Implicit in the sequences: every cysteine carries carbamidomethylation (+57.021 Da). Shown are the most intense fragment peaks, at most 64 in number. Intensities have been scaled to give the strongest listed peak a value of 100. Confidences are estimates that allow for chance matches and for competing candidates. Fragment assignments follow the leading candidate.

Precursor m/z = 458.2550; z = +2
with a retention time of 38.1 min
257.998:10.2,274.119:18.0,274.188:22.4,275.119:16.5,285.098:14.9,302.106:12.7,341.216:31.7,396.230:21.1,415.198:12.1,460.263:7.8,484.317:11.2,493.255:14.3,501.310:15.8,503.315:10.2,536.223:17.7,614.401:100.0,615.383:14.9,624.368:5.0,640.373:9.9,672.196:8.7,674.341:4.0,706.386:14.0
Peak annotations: y2 at 274.19, y4 at 501.31, y5 at 614.40, b3 at 415.20, a2 at 274.12, LQV internal at 341.22
Likeliest peptide: DWLQVVR, probability 85%
Chemical formula: C42H66N12O11
From protein: N-formylglutamate deformylase (CCNA_01009, A0A0H3C694)
Location: 3-9
Residues the ladder does not order: D1-W2, Q4-V5, V6-R7

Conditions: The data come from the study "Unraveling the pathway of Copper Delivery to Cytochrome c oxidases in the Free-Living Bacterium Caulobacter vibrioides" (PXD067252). organism=Caulobacter vibrioides NA1000. Sample details: strain: NA1000; material: whole cells. The proteins had been digested by trypsin. The data come from timsTOF Pro.